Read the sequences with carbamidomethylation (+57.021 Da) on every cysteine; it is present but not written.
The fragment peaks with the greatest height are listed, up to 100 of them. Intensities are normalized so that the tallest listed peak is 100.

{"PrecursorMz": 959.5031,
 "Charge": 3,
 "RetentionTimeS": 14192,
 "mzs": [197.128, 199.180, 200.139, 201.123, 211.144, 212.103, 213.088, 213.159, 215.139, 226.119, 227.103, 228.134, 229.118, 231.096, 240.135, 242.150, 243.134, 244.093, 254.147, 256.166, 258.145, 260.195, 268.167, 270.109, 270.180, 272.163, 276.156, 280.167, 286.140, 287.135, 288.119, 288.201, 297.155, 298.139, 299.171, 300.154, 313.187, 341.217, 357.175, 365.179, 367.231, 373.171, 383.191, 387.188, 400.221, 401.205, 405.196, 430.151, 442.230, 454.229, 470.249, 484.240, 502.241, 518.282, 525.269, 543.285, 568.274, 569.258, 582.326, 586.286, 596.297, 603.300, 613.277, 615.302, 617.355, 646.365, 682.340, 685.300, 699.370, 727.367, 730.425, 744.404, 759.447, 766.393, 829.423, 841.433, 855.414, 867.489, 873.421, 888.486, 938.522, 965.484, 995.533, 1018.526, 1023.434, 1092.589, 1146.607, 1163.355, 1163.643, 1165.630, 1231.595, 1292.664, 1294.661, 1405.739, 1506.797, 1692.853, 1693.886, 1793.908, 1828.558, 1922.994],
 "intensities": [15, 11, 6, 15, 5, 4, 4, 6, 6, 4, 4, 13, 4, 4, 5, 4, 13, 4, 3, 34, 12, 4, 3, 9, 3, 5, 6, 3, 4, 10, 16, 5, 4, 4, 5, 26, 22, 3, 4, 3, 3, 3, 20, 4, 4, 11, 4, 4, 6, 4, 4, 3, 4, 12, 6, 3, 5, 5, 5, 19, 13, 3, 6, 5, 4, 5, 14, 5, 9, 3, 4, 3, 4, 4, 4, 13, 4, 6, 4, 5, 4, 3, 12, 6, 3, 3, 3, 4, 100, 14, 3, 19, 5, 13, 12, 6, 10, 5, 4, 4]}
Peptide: [Carbamyl]-VLGETANILETGETLEPAGAHLVLEEK (99%)
Formula: C125H206N32O45 | Precursor mass error: +2.1 ppm | Source protein: A-kinase anchor protein 12 (AKAP12, Q02952) | Taxon: Homo sapiens | Neutral mass: 2875.487 Da | Residues whose order the peaks leave open: V1-L2, A6-I8, G12-E13, T14-L15, P17-A18, E26-K27
Marked peaks: y2 at 276.156, y3 at 405.196, y4 at 518.282, y5 at 617.355, y6 at 730.425, y7 at 867.489, y8 at 938.522, y9 at 995.533, y11 at 1163.643, y11++ at 582.326, y12 at 1292.664, y14 at 1506.797, y16 at 1692.853, y17 at 1793.908, y18 at 1922.994, y19++ at 1018.526, b2 at 256.166, b3 at 313.187, b4 at 442.230, b5 at 543.285, b8 at 841.433, y2-H2O at 258.145, y3-H2O at 387.188, y11-NH3 at 1146.607, b5-H2O at 525.269, b6-H2O at 596.297, internal-TL-H2O at 197.128, internal-NI-CO at 200.139, internal-ET-H2O at 213.088, internal-LV at 213.159, internal-TL at 215.139, internal-PAG at 226.119, internal-EP at 227.103, internal-NI at 228.134, internal-ET at 231.096, internal-LE at 243.134, internal-GET-H2O at 270.109, internal-TAN at 287.135, internal-GET at 288.119, internal-PAGA at 297.155, internal-EPA at 298.139, internal-ANI at 299.171, internal-LGE at 300.154, internal-NIL at 341.217

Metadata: The analysed material came from Homo sapiens. Protein digestion was performed with trypsin. Ion dissociation was performed by HCD.